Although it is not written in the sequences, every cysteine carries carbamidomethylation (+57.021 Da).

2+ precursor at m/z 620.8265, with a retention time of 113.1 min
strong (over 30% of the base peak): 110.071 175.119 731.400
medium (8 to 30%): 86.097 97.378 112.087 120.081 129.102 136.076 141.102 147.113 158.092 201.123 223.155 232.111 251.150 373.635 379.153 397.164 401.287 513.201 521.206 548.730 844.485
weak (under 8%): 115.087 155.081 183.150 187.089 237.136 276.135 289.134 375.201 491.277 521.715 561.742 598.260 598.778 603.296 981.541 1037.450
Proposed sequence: CVHLSAGDLLR [very high, 99%]
Modified residues: only the fixed ones
Chemical formula: C52H89N17O16S
Intensity explained: 68%
Bond coverage: 5 of 10
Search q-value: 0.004
Measured neutral mass: 1239.638 Da
Termini: one end was not made by the enzyme
Order not shown by the fragments: C1-V2, S5-D8
Peak annotations: 110.071 [imm. H] | 175.119 [y1] | 731.400 [y7] | 86.097 [imm. L/I] | 232.111 [a2] | 844.485 [y8] | 401.287 [y3] | 397.164 [b3] | 223.155 [internal HL-CO] | 112.087 [imm. R-NH3] | 158.092 [y1-NH3] | 201.123 [internal LS] | 251.150 [internal HL] | 379.153 [b3-H2O] | 981.541 [y9] | 491.277 [y9(2+)] | 237.136 [internal VH]

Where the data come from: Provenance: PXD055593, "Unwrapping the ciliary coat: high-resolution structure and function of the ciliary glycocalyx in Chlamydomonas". Sample source (organism): Chlamydomonas reinhardtii. Sample details: strain: M32; genotype: wild type; material: isolated cilia. The sample was digested using trypsin. Spectra were acquired by HCD fragmentation; the instrument was Q Exactive HF.